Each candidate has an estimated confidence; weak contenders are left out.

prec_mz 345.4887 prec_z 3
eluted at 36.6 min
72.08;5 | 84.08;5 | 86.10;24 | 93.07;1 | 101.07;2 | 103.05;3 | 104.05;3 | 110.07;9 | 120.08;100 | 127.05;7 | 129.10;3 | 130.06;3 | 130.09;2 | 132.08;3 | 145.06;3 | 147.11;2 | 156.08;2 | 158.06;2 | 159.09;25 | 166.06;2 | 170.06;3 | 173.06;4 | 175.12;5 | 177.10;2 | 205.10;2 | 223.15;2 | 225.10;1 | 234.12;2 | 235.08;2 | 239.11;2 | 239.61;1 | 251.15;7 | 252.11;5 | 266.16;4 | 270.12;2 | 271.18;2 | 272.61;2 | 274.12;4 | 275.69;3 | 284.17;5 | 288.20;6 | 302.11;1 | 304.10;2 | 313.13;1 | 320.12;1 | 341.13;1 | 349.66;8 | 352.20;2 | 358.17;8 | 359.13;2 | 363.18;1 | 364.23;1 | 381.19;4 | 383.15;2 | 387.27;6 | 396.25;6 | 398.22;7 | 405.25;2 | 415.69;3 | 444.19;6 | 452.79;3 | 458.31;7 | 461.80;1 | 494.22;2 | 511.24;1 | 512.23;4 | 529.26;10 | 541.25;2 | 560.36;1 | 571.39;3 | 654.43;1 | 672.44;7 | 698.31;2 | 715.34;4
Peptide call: FGDWMNHK [almost certain]
PTMs: none | Chemical formula: C47H63N13O12S | Theoretical neutral mass: 1033.4440 Da | Backbone bonds with an ion: 7 of 7 | Residues whose order the peaks leave open: none
Fragment annotation: immonium K-NH3 (84.08); immonium M (104.05); immonium H (110.07); immonium F (120.08); y1-H2O (129.10); y1-NH3 (130.09); internal-GD-CO (145.06); y1 (147.11); immonium W (159.09); internal-GD (173.06); a2 (177.10); b2 (205.10); internal-NH (252.11); y2-H2O (266.16); y2 (284.17); b3-H2O (302.11); b3 (320.12); y5-NH3++ (349.66); y5++ (358.17); internal-GDW (359.13); y3-NH3 (381.19); internal-MNH (383.15); y3 (398.22); y6++ (415.69); y7++ (444.19); y4-H2O (511.24); y4-NH3 (512.23); y4 (529.26); y5-NH3 (698.31); y5 (715.34)

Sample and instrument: The sample was prepared from Maribacter sp. MAR_2009_72. The sample: strain: MAR_2009_72 (DSM 29384); material: cells; medium: HaHa_100V with 0.3 g/L casamino acids; treatment: galactose; dose: 2 g/L; time: harvest at OD600 0.25. Proteins were digested with trypsin. Measured on Q Exactive HF (HCD).